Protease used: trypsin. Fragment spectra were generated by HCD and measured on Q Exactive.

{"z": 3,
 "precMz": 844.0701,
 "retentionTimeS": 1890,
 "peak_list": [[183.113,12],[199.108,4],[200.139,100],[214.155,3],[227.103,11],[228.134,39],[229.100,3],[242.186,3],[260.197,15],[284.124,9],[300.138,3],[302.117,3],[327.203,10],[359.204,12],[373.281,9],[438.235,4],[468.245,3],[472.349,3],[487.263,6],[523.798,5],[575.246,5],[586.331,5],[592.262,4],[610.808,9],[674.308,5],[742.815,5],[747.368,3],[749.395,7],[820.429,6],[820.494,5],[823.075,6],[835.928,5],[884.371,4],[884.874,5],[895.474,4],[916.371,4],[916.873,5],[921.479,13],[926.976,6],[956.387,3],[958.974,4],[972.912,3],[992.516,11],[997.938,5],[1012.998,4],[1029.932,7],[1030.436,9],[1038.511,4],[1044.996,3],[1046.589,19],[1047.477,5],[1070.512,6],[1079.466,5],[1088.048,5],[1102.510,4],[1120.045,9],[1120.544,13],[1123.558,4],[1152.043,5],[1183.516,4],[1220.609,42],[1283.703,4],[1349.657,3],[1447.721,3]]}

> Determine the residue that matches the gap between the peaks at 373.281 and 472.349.
Taking the difference yields 99.068, in agreement with valine (V), residue mass 99.068.

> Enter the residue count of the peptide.
It has 22 residues.

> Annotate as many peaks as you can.
int EP-CO at 199.108 | a2 at 200.139 | int EP at 227.103 | b2 at 228.134 | y2-H2O at 242.186 | y2 at 260.197 | int EPG at 284.124 | int PGM[+15.9949] at 302.117 | b3 at 327.203 | y3 at 373.281 | y4 at 472.349 | y9 2+ at 523.798 | int PESFN at 575.246 | b10 2+ at 592.262 | b13 2+ at 742.815 | y7 at 820.494 | y16-CH4SO 2+ at 926.976 | y16 2+ at 958.974 | b17 2+ at 972.912 | y18-CH4SO 2+ at 1012.998 | b18 2+ at 1029.932 | b18 2+ isotope at 1030.436 | y18 2+ at 1044.996 | y9 at 1046.589 | y19-CH4SO 2+ at 1070.512 | b19 2+ at 1079.466 | y19 2+ at 1102.510 | y20-CH4SO 2+ at 1120.045 | y20-CH4SO 2+ isotope at 1120.544 | y20 2+ at 1152.043 | b10 at 1183.516 | y12-CH4SO at 1283.703

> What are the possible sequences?
1. NIVDGDHRM[+15.9949]EPGM[+15.9949]PESFNVLLK 0.90